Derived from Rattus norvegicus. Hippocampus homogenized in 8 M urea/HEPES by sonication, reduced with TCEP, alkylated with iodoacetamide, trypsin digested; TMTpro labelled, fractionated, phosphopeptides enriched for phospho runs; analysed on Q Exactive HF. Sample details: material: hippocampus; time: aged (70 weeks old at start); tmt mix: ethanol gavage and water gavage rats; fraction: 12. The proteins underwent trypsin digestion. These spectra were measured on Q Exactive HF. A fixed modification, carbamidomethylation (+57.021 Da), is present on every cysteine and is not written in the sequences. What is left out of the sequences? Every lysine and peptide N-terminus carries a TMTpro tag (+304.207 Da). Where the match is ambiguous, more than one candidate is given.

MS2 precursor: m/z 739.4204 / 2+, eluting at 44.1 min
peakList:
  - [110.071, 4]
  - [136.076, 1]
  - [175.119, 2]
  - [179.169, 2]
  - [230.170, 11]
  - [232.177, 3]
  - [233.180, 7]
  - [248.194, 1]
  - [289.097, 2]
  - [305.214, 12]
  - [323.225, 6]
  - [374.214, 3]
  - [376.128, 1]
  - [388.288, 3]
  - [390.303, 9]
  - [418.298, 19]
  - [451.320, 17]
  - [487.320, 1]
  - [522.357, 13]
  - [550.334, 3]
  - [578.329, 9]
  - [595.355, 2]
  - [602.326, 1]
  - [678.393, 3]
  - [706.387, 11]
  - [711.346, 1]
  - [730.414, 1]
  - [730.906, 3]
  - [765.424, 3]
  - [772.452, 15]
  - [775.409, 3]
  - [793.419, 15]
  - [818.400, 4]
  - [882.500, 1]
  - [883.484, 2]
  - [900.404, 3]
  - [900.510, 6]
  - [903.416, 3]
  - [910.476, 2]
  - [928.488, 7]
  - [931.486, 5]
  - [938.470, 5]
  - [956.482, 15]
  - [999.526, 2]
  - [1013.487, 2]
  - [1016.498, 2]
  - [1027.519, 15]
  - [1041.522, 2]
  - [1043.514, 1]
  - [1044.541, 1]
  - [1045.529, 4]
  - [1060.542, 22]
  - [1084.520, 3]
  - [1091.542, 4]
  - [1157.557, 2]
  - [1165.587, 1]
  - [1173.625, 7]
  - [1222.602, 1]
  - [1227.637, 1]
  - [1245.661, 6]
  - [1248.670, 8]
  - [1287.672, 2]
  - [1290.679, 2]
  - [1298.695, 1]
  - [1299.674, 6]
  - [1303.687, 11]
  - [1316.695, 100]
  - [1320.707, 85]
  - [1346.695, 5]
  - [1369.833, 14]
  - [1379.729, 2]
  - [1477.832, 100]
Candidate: LCQSYAK [99%]
Modifications: only the fixed ones; Formula: C53[13C]14H110N12[15N]4O18S; Calculated mass: 1476.8256 Da; Error: +0.5 ppm; Cleavages seen: 6 of 6; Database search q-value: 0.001; Neutral mass: 1476.826 Da; Specificity: one end was not made by the enzyme
Peak identities: 136.076 Imm-Y; 305.214 whole tag; 376.128 internal CQS; 390.303 a1+; 418.298 b1+; 451.320 y1+; 522.357 y2+; 550.334 a2+; 578.329 b2+; 678.393 a3+; 706.387 b3+; 730.414 p-H2O++; 730.906 p-NH3++; 765.424 a4+; 772.452 y4+; 775.409 b4-H2O+; 793.419 b4+; 882.500 y5-H2O+; 883.484 y5-NH3+; 900.510 y5+; 928.488 a5+; 938.470 b5-H2O+; 956.482 b5+; 999.526 a6+; 1027.519 b6+; 1043.514 y6-NH3+; 1060.542 y6+; 1477.832 p+